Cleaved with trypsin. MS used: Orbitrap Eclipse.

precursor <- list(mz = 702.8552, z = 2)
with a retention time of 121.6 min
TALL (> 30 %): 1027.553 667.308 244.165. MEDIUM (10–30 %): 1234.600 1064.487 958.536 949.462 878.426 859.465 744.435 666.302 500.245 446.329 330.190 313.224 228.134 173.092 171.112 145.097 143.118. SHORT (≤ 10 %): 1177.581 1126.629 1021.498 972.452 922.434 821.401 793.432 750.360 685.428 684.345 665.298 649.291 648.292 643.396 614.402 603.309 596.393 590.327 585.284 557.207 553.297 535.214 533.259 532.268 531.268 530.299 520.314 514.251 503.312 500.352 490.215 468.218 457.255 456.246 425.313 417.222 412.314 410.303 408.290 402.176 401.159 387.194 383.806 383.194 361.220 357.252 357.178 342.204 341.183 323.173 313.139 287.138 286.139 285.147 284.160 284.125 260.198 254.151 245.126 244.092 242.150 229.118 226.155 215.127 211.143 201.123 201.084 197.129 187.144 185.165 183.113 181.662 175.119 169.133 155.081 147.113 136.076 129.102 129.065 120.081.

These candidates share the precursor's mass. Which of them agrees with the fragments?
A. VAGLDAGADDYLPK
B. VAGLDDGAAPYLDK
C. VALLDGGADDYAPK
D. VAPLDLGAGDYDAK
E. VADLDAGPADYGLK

It's A: VAGLDAGADDYLPK.

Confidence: 0.99
Ions assigned: 129.102 = y1-18 | 136.076 = imm Y | 143.118 = a2 | 147.113 = y1 | 171.112 = b2 | 226.155 = y2-18 | 228.134 = b3 | 242.150 = int(AGL) | 244.092 = int(DAG) | 244.165 = y2 | 286.139 = int(GLD) | 357.178 = int(AGLD) | 357.252 = y3 | 456.246 = b5 | 520.314 = y4 | 750.360 = y6 | 821.401 = y7 | 878.426 = y8 | 949.462 = y9 | 1064.487 = y10 | 1177.581 = y11 | 1234.600 = y12